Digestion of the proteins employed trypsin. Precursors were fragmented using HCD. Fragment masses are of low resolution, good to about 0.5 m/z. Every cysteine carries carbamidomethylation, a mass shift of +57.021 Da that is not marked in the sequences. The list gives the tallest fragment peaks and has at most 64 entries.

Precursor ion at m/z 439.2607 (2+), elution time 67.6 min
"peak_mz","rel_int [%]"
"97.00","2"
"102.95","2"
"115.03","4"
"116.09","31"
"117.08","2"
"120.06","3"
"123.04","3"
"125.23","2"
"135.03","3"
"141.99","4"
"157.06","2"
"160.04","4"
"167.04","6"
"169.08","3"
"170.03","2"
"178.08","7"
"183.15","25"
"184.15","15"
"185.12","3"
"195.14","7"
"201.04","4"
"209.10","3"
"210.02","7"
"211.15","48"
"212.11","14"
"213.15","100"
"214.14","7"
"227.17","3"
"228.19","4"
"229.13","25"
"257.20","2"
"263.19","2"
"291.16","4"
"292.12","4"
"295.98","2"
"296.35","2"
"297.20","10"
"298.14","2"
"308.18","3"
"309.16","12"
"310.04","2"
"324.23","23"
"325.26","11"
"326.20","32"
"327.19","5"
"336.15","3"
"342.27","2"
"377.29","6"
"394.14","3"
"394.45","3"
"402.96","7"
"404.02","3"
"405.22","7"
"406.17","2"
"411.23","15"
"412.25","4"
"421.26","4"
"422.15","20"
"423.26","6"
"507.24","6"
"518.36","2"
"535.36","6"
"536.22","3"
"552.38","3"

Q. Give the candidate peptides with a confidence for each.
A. NNPLILPP [very strong, 99%]

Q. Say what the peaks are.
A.
ion	m/z
y(1) +P	116.09
y(2) +P	213.15
b(2) +NN	229.13
y(2)-H2O	195.14
b(2)-H2O	211.15
b(3)-NH3	309.16
b(4)-NH3	422.15
b(5)-NH3	535.36
a(4)	411.23
y(3) or b(3)	326.20
b(4)-NH3 M+1	423.26

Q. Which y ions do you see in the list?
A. y1 and y2.